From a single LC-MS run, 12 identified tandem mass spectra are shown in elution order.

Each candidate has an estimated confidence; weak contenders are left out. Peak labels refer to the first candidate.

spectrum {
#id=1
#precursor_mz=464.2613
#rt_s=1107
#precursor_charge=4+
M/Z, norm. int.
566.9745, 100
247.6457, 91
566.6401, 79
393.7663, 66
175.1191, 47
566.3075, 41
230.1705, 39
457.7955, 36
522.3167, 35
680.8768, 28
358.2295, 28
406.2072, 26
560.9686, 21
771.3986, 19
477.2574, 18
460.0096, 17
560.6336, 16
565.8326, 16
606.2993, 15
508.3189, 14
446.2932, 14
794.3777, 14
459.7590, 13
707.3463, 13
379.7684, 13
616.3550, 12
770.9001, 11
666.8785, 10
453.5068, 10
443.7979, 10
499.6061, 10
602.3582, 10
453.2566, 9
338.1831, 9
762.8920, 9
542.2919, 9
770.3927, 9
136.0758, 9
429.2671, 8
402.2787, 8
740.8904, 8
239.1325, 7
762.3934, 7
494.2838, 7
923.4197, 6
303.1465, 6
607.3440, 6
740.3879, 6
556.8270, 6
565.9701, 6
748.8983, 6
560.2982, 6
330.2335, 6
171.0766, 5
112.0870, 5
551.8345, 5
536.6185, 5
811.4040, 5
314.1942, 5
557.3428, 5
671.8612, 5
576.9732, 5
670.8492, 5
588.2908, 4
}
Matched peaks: 175.1191 = y1 +R; 494.2838 = y3 +YR; 247.6457 = y3^2; 811.4040 = y6 +STE; 406.2072 = y6^2; 748.8983 = y10^2; 499.6061 = y10^3; 358.2295 = b1 +[TMT6plex]-Q; 429.2671 = b2 +A; 393.7663 = b3^2 +K[TMT6plex]; 457.7955 = b4^2 +Q; 522.3167 = b5^2 +E; 565.8326 = b6^2 +S; 616.3550 = b7^2 +T; 680.8768 = b8^2 +E; 314.1942 = y2-NH3; 477.2574 = y3-NH3; 239.1325 = y3-NH3^2; 606.2993 = y4-NH3; 707.3463 = y5-NH3; 794.3777 = y6-NH3; 923.4197 = y7-NH3; 740.3879 = y10-NH3^2; 556.8270 = b6-H2O^2; 330.2335 = a1; 459.7590 = precursor-H2O^4; 460.0096 = precursor-NH3^4; 112.0870 = Imm-R-NH3; 136.0758 = Imm-Y; 230.1705 = cleaved tag; 740.8904 = y10-NH3^2 M+1
Possible sequences:
1. [TMT6plex]-QAK[TMT6plex]QESTEYRR (0.99)
Elemental formula: C73[13C]8H134N22[15N]2O25
Theoretical neutral mass: 1853.0161 Da
Share of listed intensity explained: 55%
Bonds covered: 9 of 10
Taxon: Homo sapiens

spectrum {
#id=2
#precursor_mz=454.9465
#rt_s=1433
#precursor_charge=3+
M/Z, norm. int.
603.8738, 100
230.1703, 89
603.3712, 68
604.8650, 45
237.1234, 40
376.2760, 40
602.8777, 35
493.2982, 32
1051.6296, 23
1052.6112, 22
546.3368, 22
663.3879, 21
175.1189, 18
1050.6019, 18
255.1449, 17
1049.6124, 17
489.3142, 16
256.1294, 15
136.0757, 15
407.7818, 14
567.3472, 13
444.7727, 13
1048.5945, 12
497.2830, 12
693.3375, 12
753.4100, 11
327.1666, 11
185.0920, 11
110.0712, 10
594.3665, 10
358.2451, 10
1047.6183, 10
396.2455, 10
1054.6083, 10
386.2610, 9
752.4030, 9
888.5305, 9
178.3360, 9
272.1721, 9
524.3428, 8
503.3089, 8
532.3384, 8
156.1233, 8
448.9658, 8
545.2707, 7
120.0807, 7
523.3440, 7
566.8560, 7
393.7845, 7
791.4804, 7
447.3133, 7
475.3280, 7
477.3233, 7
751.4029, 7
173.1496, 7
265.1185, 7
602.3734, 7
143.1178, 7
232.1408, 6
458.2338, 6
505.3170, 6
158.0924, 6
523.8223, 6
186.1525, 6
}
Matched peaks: 175.1189 = y1 +R; 272.1721 = y2 +P; 503.3089 = y6^2; 358.2451 = b2^2 +[TMT6plex]-QK[TMT6plex]; 407.7818 = b3^2 +V; 489.3142 = b4^2 +Y; 546.3368 = b5^2 +N; 158.0924 = y1-NH3; 255.1449 = y2-NH3; 136.0757 = Imm-Y; 230.1703 = cleaved tag
Possible sequences:
1. [TMT6plex]-QK[TMT6plex]VYNPR (0.90)
Elemental formula: C56[13C]8H105N15[15N]2O15
Theoretical neutral mass: 1361.8185 Da
Share of listed intensity explained: 21%
Bonds covered: 6 of 6
Taxon: Homo sapiens

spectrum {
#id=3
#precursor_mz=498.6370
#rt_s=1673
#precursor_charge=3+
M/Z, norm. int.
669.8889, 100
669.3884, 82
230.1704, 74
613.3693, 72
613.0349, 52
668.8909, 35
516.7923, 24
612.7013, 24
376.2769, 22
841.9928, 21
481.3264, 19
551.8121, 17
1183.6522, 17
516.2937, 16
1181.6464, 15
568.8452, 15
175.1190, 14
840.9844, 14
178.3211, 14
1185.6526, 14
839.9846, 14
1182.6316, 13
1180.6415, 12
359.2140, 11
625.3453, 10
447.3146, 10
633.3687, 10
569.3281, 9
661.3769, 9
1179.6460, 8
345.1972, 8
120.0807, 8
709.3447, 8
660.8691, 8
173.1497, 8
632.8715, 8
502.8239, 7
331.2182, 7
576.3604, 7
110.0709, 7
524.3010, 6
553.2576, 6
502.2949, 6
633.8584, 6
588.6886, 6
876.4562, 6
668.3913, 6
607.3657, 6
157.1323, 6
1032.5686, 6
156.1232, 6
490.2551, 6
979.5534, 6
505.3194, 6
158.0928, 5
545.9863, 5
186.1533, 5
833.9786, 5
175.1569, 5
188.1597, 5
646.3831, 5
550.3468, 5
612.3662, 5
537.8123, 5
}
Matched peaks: 376.2769 = y1 +K[TMT6plex]; 447.3146 = y2 +A; 576.3604 = y3 +E; 359.2140 = b1 +[TMT6plex]-E; 490.2551 = b2 +M; 524.3010 = b5^2 +AK[TMT6plex]E; 331.2182 = a1; 230.1704 = cleaved tag
Possible sequences:
1. [TMT6plex]-EMAK[TMT6plex]EAK[TMT6plex] (0.90)
Elemental formula: C57[13C]12H119N12[15N]3O18S
Theoretical neutral mass: 1492.8892 Da
Share of listed intensity explained: 15%
Bonds covered: 5 of 6
Taxon: Homo sapiens

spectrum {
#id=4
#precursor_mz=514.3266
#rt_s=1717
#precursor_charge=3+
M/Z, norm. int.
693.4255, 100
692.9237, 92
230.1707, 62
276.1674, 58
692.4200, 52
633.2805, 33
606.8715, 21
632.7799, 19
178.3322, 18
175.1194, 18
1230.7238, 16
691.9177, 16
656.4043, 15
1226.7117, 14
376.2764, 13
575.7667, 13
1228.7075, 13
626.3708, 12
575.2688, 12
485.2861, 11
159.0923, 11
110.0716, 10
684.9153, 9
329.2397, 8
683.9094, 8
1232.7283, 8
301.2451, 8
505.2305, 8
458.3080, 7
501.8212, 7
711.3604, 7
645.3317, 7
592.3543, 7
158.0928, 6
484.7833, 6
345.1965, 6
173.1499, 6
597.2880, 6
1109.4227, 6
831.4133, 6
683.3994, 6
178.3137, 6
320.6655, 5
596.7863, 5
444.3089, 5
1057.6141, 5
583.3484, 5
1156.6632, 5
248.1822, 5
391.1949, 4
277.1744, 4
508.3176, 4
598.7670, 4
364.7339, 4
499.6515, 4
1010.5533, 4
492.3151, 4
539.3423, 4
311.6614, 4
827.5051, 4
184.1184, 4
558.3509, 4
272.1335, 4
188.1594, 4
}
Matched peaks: 376.2764 = y1 +K[TMT6plex]; 539.3423 = y2 +Y; 626.3708 = y3 +S; 492.3151 = y4^2 +K[TMT6plex]; 606.8715 = y6^2 +TQ; 329.2397 = b1 +[TMT6plex]-V; 558.3509 = b3 +TQ; 458.3080 = b4^2 +K[TMT6plex]; 501.8212 = b5^2 +S; 583.3484 = b6^2 +Y; 301.2451 = a1; 508.3176 = precursor-H2O^3; 230.1707 = cleaved tag
Possible sequences:
1. [TMT6plex]-VTQK[TMT6plex]SYK[TMT6plex] (0.90)
Elemental formula: C62[13C]12H124N13[15N]3O18
Theoretical neutral mass: 1539.9593 Da
Share of listed intensity explained: 18%
Bonds covered: 5 of 6
Taxon: Homo sapiens

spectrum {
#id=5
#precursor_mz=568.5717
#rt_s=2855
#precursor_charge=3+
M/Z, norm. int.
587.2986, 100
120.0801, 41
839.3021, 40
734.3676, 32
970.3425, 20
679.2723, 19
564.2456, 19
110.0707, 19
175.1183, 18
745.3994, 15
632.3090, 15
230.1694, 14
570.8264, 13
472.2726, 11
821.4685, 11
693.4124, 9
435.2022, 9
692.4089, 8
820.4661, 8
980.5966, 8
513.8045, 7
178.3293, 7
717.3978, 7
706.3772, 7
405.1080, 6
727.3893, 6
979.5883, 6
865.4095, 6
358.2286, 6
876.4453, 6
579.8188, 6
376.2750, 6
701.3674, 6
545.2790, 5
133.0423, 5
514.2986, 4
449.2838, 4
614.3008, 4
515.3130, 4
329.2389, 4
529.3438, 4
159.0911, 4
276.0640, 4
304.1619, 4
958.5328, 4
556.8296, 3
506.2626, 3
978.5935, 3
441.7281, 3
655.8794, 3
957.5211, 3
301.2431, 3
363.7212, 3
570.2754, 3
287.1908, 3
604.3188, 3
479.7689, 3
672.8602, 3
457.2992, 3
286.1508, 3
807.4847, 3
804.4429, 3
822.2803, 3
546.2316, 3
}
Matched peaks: 175.1183 = y1 +R; 304.1619 = y2 +E; 435.2022 = y3 +M; 564.2456 = y4 +E; 679.2723 = y5 +D; 839.3021 = y6 +C[Carbamidomethyl]; 970.3425 = y7 +M; 287.1908 = b1 +[TMT6plex]-G; 358.2286 = b2 +A; 472.2726 = b3 +N; 587.2986 = b4 +D; 734.3676 = b5 +F; 865.4095 = b6 +M; 286.1508 = y2-H2O; 546.2316 = y4-H2O; 822.2803 = y6-NH3; 570.2754 = b4-NH3; 706.3772 = a5; 276.0640 = internal C[Carbamidomethyl]D; 405.1080 = internal C[Carbamidomethyl]DE; 120.0801 = Imm-F; 133.0423 = Imm-C(cam); 230.1694 = cleaved tag
Possible sequences:
1. [TMT6plex]-GANDFMC[Carbamidomethyl]DEMER (0.99)
Elemental formula: C65[13C]4H107N18[15N]O25S3
Theoretical neutral mass: 1702.6952 Da
Share of listed intensity explained: 61%
Bonds covered: 11 of 11
Taxon: Homo sapiens
Further peaks fit a co-eluting peptide: [TMT6plex]-DAESIHQYLLQR, 3+, precursor 567.98. Ions: 529.3438 = y4; 545.2790 = b3; 632.3090 = b4; 692.4089 = y5; 820.4661 = y6; 957.5211 = y7

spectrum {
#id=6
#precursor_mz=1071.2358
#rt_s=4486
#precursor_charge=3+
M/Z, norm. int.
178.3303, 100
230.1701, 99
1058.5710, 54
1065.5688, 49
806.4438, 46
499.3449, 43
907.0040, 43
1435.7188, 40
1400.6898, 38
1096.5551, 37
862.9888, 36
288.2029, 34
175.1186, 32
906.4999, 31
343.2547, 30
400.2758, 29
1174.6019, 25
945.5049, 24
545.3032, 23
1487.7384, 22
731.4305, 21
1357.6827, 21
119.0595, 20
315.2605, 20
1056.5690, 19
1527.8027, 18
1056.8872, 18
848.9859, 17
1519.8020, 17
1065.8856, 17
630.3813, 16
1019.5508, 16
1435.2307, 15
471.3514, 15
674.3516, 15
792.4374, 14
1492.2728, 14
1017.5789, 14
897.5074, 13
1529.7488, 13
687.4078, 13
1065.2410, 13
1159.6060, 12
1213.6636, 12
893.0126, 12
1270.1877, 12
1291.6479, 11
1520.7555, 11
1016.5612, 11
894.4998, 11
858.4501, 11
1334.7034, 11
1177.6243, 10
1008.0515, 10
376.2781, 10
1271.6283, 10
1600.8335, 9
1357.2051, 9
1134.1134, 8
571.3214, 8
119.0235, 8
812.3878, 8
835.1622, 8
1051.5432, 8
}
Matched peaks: 175.1186 = y1 +R; 288.2029 = y2 +I; 545.3032 = y4 +QE; 674.3516 = y5 +E; 945.5049 = y8 +SAI; 1174.6019 = y10 +TQ; 1400.6898 = y12 +PE; 1487.7384 = y13 +S; 1600.8335 = y14 +L; 1008.0515 = y16^2 +GK[TMT6plex]; 1058.5710 = y17^2 +T; 1159.6060 = y19^2 +SD; 1291.6479 = y21^2 +TY; 1357.2051 = y22^2 +M; 1435.2307 = y24^2 +GV; 343.2547 = b1 +[TMT6plex]-L; 400.2758 = b2 +G; 499.3449 = b3 +V; 630.3813 = b4 +M; 731.4305 = b5 +T; 894.4998 = b6 +Y; 1096.5551 = b8 +SD; 806.4438 = b11^2 +TGK[TMT6plex]; 862.9888 = b12^2 +L; 906.4999 = b13^2 +S; 1019.5508 = b15^2 +PE; 1134.1134 = b17^2 +TQ; 1177.6243 = b18^2 +S; 897.5074 = b13-H2O^2; 315.2605 = a1; 471.3514 = a3; 1065.2410 = precursor-H2O^3; 1065.5688 = precursor-NH3^3; 230.1701 = cleaved tag; 907.0040 = b13^2 M+1
Possible sequences:
1. [TMT6plex]-LGVMTYSDTGK[TMT6plex]LSPETQSAIEQEIR (0.99)
Elemental formula: C133[13C]8H233N33[15N]2O47S
Theoretical neutral mass: 3210.6848 Da
Share of listed intensity explained: 65%
Bonds covered: 18 of 24
Taxon: Homo sapiens

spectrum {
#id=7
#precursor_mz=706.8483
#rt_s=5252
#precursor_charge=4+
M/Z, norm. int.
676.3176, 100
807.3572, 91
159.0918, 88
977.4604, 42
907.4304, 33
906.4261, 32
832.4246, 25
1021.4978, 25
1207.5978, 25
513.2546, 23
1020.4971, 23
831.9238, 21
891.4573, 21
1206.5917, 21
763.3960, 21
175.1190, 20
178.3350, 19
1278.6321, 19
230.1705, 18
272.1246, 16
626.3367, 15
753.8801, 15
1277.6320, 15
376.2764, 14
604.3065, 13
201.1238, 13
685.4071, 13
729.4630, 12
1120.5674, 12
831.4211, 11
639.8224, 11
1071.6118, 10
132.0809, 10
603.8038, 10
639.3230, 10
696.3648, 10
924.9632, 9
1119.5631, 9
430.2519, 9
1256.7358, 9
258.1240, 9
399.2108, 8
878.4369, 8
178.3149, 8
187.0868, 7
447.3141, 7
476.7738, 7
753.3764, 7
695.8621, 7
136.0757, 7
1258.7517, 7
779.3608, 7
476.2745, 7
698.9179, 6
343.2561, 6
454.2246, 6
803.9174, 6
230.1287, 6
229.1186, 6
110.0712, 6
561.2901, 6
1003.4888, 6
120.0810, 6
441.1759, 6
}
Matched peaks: 175.1190 = y1 +R; 399.2108 = y3 +SH; 513.2546 = y4 +N; 626.3367 = y5 +I; 763.3960 = y6 +H; 891.4573 = y7 +Q; 1020.4971 = y8 +E; 1119.5631 = y9 +V; 1206.5917 = y10 +S; 603.8038 = y10^2; 1277.6320 = y11 +A; 639.3230 = y11^2; 695.8621 = y12^2 +L; 753.3764 = y13^2 +D; 831.4211 = y15^2 +GV; 430.2519 = b2 +[TMT6plex]-AE; 561.2901 = b3 +M; 676.3176 = b4 +D; 807.3572 = b5 +M; 906.4261 = b6 +V; 977.4604 = b7 +A; 779.3608 = a5; 878.4369 = a6; 201.1238 = internal DL-CO; 229.1186 = internal DL; 230.1287 = internal AW-CO; 258.1240 = internal AW; 272.1246 = internal GVD; 110.0712 = Imm-H; 159.0918 = Imm-W; 230.1705 = cleaved tag; 604.3065 = y10^2 M+1; 639.8224 = y11^2 M+1; 696.3648 = y12^2 M+1; 831.9238 = y15^2 M+1; 832.4246 = y15^2 M+2; 907.4304 = b6 M+1; 1021.4978 = y8 M+1; 1120.5674 = y9 M+1; 1207.5978 = y10 M+1; 1278.6321 = y11 M+1
Possible sequences:
1. [TMT6plex]-AEMDMVAWGVDLASVEQHINSHR (0.99)
Elemental formula: C118[13C]4H191N34[15N]O38S2
Theoretical neutral mass: 2823.3635 Da
Share of listed intensity explained: 81%
Bonds covered: 19 of 22
Taxon: Homo sapiens

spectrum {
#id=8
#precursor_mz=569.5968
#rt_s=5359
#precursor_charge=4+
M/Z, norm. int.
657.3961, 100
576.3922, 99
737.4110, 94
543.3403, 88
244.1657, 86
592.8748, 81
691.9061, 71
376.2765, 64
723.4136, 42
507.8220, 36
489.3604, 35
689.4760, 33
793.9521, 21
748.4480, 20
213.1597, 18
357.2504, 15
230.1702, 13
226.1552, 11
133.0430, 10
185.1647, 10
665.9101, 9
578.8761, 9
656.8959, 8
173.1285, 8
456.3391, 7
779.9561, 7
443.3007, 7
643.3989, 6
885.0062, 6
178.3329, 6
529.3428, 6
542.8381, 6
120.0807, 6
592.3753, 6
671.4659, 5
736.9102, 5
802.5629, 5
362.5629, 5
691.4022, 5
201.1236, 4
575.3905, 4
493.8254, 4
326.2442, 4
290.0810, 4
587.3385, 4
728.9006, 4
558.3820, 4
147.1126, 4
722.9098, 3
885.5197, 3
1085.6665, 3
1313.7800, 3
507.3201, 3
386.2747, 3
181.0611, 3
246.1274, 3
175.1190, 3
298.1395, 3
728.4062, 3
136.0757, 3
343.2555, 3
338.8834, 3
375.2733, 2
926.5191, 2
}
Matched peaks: 376.2765 = y1 +K[TMT6plex]; 489.3604 = y2 +L; 576.3922 = y3 +S; 689.4760 = y4 +L; 802.5629 = y5 +L; 386.2747 = b3^2 +[TMT6plex]-AK[TMT6plex]I; 443.3007 = b4^2 +N; 507.8220 = b5^2 +E; 1085.6665 = b6 +A; 543.3403 = b6^2; 592.8748 = b7^2 +V; 1313.7800 = b8 +E; 657.3961 = b8^2; 737.4110 = b9^2 +C[Carbamidomethyl]; 793.9521 = b10^2 +L; 558.3820 = y3-H2O; 671.4659 = y4-H2O; 587.3385 = y8-NH3^2; 728.4062 = b9-H2O^2; 728.9006 = b9-NH3^2; 885.0062 = b12-H2O^2; 173.1285 = internal LS-CO; 201.1236 = internal LS; 290.0810 = internal EC[Carbamidomethyl]; 133.0430 = Imm-C(cam); 230.1702 = cleaved tag
Possible sequences:
1. [TMT6plex]-AK[TMT6plex]INEAVEC[Carbamidomethyl]LLSLK[TMT6plex] (0.99)
Elemental formula: C93[13C]12H182N21[15N]3O28S
Theoretical neutral mass: 2274.3590 Da
Share of listed intensity explained: 64%
Bonds covered: 11 of 13
Taxon: Homo sapiens

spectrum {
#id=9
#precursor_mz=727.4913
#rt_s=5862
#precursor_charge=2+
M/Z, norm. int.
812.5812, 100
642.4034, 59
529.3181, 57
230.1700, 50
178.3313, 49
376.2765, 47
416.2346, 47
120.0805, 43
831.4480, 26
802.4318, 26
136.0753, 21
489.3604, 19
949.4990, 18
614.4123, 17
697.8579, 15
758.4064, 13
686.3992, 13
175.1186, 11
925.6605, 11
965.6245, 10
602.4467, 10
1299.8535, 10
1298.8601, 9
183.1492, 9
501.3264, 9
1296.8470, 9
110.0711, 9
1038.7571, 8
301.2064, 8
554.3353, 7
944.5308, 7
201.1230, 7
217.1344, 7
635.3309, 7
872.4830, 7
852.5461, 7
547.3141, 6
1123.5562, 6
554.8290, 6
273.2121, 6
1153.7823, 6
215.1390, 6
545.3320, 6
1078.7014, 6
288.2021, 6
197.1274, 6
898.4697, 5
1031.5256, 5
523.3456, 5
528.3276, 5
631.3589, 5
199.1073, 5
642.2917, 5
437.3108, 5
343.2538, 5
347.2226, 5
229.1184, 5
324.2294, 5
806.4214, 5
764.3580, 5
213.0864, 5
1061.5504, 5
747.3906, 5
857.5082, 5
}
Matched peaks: 376.2765 = y1 +K[TMT6plex]; 489.3604 = y2 +L; 602.4467 = y3 +L; 812.5812 = y5 +PL; 925.6605 = y6 +I; 1038.7571 = y7 +L; 1153.7823 = y8 +D; 301.2064 = b1 +[TMT6plex]-A; 416.2346 = b2 +D; 529.3181 = b3 +L; 642.4034 = b4 +I; 852.5461 = b6 +PL; 965.6245 = b7 +L; 1078.7014 = b8 +L; 273.2121 = a1; 501.3264 = a3; 614.4123 = a4; 201.1230 = internal DL-CO; 229.1184 = internal DL; 324.2294 = internal LIP; 437.3108 = internal LIPL; 230.1700 = cleaved tag
Possible sequences:
1. [TMT6plex]-ADLIPLLLK[TMT6plex] (0.99)
Elemental formula: C64[13C]8H126N12[15N]2O16
Theoretical neutral mass: 1452.9685 Da
Share of listed intensity explained: 53%
Bonds covered: 7 of 8
Taxon: Homo sapiens

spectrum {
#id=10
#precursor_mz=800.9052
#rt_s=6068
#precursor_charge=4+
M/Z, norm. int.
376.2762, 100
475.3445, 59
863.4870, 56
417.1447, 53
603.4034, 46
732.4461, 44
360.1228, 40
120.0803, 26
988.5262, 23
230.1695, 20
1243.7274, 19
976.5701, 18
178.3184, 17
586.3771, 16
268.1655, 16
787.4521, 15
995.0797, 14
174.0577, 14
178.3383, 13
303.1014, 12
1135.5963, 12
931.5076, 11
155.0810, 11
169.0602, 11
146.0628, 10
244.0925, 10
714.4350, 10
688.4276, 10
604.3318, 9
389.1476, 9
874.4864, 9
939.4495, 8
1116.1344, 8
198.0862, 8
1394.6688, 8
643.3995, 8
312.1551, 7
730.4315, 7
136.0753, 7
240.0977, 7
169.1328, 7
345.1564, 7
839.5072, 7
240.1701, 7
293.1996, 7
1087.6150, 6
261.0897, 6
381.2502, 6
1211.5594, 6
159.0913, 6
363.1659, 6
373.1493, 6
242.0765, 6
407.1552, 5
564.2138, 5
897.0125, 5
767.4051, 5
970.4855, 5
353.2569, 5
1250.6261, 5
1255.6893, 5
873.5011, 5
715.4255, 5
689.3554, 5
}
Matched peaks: 376.2762 = y1 +K[TMT6plex]; 475.3445 = y2 +V; 603.4034 = y3 +Q; 732.4461 = y4 +E; 863.4870 = y5 +M; 976.5701 = y6 +I; 1243.7274 = y9 +PGL; 1087.6150 = y17^2; 1116.1344 = y18^2 +G; 174.0577 = b1 +[Acetyl]-M; 303.1014 = b2 +E; 360.1228 = b3 +G; 417.1447 = b4 +G; 564.2138 = b5 +F; 586.3771 = y3-NH3; 714.4350 = y4-H2O; 715.4255 = y4-NH3; 146.0628 = a1; 389.1476 = a4; 155.0810 = internal PG; 244.0925 = internal EGG; 261.0897 = internal ME; 268.1655 = internal PGL; 381.2502 = internal PGLI; 407.1552 = internal FGSD; 643.3995 = internal GK[TMT6plex]LD; 120.0803 = Imm-F; 230.1695 = cleaved tag
Possible sequences:
1. [Acetyl]-MEGGFGSDFGGSGSGK[TMT6plex]LDPGLIMEQVK[TMT6plex] (0.99)
Elemental formula: C134[13C]8H224N32[15N]2O45S2
Theoretical neutral mass: 3199.5935 Da
Share of listed intensity explained: 68%
Bonds covered: 14 of 26
Taxon: Homo sapiens

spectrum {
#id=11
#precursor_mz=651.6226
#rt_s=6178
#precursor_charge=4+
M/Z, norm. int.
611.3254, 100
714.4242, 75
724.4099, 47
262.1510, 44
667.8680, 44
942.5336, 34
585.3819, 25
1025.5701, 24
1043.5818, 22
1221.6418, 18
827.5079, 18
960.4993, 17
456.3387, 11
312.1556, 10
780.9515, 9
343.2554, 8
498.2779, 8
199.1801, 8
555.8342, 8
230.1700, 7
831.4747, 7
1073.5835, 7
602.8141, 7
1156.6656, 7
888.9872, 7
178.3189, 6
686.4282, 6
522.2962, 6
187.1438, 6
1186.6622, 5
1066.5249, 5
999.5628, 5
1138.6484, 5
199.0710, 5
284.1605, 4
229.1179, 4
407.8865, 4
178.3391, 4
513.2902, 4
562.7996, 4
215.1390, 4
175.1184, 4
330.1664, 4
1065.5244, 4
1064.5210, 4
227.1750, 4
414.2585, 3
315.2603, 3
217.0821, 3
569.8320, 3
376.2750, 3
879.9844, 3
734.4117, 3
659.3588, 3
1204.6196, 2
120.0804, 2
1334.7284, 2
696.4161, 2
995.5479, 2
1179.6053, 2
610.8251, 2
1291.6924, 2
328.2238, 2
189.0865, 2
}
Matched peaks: 175.1184 = y1 +R; 262.1510 = y2 +S; 995.5479 = y6; 498.2779 = y6^2; 562.7996 = y7^2 +E; 1221.6418 = y8 +P; 611.3254 = y8^2; 407.8865 = y8^3; 1334.7284 = y9 +L; 667.8680 = y9^2; 724.4099 = y10^2 +I; 780.9515 = y11^2 +L; 831.4747 = y12^2 +T; 888.9872 = y13^2 +D; 343.2554 = b1 +[TMT6plex]-I; 456.3387 = b2 +L; 585.3819 = b3 +E; 714.4242 = b4 +E; 827.5079 = b5 +I; 942.5336 = b6 +D; 1043.5818 = b7 +T; 1156.6656 = b8 +L; 1204.6196 = y8-NH3; 602.8141 = y8-NH3^2; 659.3588 = y9-NH3^2; 879.9844 = y13-H2O^2; 696.4161 = b4-H2O; 1025.5701 = b7-H2O; 1138.6484 = b8-H2O; 315.2603 = a1; 686.4282 = a4; 187.1438 = internal TL-CO; 189.0865 = internal DT-CO; 199.0710 = internal DT-H2O; 199.1801 = internal LI-CO; 215.1390 = internal TL; 217.0821 = internal DT; 227.1750 = internal LI; 229.1179 = internal ID; 312.1556 = internal IDT-H2O; 328.2238 = internal TLI; 330.1664 = internal IDT; 960.4993 = internal PENFK[TMT6plex]D; 120.0804 = Imm-F; 230.1700 = cleaved tag
Possible sequences:
1. [TMT6plex]-ILEEIDTLILPENFK[TMT6plex]DSR (0.99)
Elemental formula: C112[13C]8H197N25[15N]2O36
Theoretical neutral mass: 2602.4624 Da
Share of listed intensity explained: 89%
Bonds covered: 14 of 17
Taxon: Homo sapiens

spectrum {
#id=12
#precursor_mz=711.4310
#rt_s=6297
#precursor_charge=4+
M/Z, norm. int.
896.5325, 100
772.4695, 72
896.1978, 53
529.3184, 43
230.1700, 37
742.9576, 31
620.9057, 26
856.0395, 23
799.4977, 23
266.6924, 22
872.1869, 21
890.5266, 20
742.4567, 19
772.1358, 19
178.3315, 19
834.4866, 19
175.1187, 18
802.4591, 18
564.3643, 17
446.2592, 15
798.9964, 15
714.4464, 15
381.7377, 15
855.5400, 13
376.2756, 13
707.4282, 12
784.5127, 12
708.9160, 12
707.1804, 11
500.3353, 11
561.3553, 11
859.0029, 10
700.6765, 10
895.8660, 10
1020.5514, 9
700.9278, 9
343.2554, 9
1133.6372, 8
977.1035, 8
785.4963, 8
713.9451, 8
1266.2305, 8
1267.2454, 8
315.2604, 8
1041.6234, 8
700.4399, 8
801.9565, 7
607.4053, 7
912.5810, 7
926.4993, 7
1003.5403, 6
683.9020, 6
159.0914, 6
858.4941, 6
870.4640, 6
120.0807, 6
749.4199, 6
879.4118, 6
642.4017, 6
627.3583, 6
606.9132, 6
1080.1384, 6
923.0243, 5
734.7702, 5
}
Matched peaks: 175.1187 = y1 +R; 266.6924 = y2^2 +K[TMT6plex]; 381.7377 = y4^2 +TE; 446.2592 = y5^2 +E; 1020.5514 = y6 +E; 1133.6372 = y7 +I; 708.9160 = y10^2 +GLL; 801.9565 = y11^2 +W; 858.4941 = y12^2 +L; 772.1358 = y15^3 +LK[TMT6plex]Q; 343.2554 = b1 +[TMT6plex]-L; 529.3184 = b3 +AD; 642.4017 = b4 +L; 500.3353 = b5^2 +K[TMT6plex]; 564.3643 = b6^2 +Q; 620.9057 = b7^2 +L; 713.9451 = b8^2 +W; 742.4567 = b9^2 +G; 798.9964 = b10^2 +L; 855.5400 = b11^2 +L; 315.2604 = a1; 707.1804 = precursor-NH3^4; 159.0914 = Imm-W; 230.1700 = cleaved tag; 707.4282 = precursor-NH3^4 M+1; 742.9576 = b9^2 M+1; 799.4977 = b10^2 M+1; 856.0395 = b11^2 M+1; 859.0029 = y12^2 M+1
Possible sequences:
1. [TMT6plex]-LADLK[TMT6plex]QLWGLLIEETEK[TMT6plex]R (0.99)
Elemental formula: C122[13C]12H223N28[15N]3O35
Theoretical neutral mass: 2841.6937 Da
Share of listed intensity explained: 46%
Bonds covered: 15 of 17
Taxon: Homo sapiens

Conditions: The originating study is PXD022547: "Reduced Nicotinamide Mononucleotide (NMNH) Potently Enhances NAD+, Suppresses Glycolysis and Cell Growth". The specimen is from Homo sapiens. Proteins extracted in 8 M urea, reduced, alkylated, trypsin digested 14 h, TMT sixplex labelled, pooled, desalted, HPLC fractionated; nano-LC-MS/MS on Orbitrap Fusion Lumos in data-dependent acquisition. Sample details: material: cultured cells. For digestion, trypsin was used. Instrument: Orbitrap Fusion Lumos; fragmentation: HCD.